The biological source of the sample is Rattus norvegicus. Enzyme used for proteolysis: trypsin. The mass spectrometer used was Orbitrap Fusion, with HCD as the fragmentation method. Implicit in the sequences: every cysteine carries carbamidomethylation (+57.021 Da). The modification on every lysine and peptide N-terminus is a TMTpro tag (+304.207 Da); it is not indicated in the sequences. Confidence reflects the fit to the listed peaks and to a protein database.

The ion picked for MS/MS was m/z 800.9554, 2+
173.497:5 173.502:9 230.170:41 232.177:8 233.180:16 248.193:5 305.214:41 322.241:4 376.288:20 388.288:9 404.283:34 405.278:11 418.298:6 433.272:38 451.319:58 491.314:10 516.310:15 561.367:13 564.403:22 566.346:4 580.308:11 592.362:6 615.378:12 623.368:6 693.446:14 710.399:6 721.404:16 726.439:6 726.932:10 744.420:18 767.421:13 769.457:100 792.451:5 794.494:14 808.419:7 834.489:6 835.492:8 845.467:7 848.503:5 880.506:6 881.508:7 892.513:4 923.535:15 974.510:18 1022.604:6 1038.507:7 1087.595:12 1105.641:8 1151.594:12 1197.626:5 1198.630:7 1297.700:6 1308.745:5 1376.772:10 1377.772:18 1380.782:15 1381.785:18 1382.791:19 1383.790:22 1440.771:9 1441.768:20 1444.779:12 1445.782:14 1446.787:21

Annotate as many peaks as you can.
451.319 y1 +K | 566.346 y2 +D | 623.368 y3 +G | 710.399 y4 +S | 767.421 y5 +G | 880.506 y6 +L | 1197.626 y9 +STE | 404.283 b1 +V | 491.314 b2 +S | 592.362 b3 +T | 721.404 b4 +E | 834.489 b5 +L | 376.288 a1 | 305.214 tag ion | 881.508 y6 M+1 | 1198.630 y9 M+1

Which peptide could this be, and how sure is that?
VSTELGSGDK
Estimated confidence: firm
Likely interfering peptide: QM[Oxidation]VETELK, charge 2, m/z 801.46; its peaks: 564.403 y2 | 580.308 b2 | 693.446 y3 | 794.494 y4 | 808.419 b4 | 923.535 y5 | 1022.604 y6 | 1038.507 b6 | 1151.594 b7